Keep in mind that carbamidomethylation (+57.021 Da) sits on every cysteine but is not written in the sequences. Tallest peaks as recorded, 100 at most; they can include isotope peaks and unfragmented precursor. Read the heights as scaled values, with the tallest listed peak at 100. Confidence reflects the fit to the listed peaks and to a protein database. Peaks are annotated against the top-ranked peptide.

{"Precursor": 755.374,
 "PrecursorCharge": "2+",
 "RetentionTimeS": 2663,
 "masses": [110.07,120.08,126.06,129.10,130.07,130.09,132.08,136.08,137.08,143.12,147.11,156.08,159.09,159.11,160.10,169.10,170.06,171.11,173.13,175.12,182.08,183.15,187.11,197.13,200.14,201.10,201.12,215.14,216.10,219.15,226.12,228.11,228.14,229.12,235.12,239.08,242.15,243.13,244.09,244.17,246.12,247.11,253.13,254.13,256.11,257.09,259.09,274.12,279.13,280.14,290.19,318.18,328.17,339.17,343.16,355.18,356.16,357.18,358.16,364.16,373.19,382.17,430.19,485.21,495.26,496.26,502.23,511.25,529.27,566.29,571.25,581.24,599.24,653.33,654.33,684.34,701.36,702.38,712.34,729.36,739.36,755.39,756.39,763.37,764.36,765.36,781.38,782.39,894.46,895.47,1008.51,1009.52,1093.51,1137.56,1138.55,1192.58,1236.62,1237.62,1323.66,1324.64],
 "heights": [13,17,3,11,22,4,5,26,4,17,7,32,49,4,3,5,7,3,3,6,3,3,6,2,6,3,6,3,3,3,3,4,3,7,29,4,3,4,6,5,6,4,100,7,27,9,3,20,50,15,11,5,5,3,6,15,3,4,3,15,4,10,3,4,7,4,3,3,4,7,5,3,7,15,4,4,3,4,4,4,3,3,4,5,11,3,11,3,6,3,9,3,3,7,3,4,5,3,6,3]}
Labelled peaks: y1 +H (156.08), y2 +P (253.13), y3 +E (382.17), y4 +L (495.26), y5 +A (566.29), y6 +S (653.33), y7 +Q (781.38), y8 +I (894.46), y9 +N (1008.51), y10 +E (1137.56), y11 +V (1236.62), y12 +S (1323.66), b2 +WS (274.12), b3 +V (373.19), b4 +E (502.23), b6 +NI (729.36), y2-H2O (235.12), y3-H2O (364.16), y7-NH3 (764.36), b2-H2O (256.11), b3-H2O (355.18), b5-NH3 (599.24), b6-NH3 (712.34), a2 (246.12), a6 (701.36), int SV-CO (159.11), int SV-H2O (169.10), int SV (187.11), int NI-CO (200.14), int VE-CO (201.12), int LE-CO (215.14), int QS (216.10), int NI (228.14), int VE (229.12), int IQ (242.15), int LE (243.13), int EN (244.09), int ENI-H2O (339.17), int VEN (343.16), int ENI (357.18), int SVEN (430.19), immonium H (110.07), immonium W (159.09), immonium W 13C (160.10), y2 13C (254.13), y4 13C (496.26), y6 13C (654.33), y7-NH3 13C (765.36), y7 13C (782.39), y8 13C (895.47), y9 13C (1009.52), y10 13C (1138.55), y11 13C (1237.62)
Match: WSVENIQSALEPH
Estimated confidence: secure
Chemical formula: C67H100N18O22
Monoisotopic mass: 1508.7260 Da
Intensity explained: 62%
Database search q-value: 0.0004
Source protein: Apolipophorins (Q9U943)
Observed mass: 1508.733 Da
Order taken from the database: none

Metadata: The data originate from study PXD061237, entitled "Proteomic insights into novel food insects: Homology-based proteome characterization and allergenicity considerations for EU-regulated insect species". Dried whole insects milled to powder; heterogeneous phase digestion with trypsin after TCEP reduction and IAA alkylation; nano-HPLC C18 (short 12 min or long 92 min gradient), Q Exactive DDA top 10. Conditions of this sample: material: dried whole insect powder. Protease used: trypsin. Spectra from Q Exactive HF.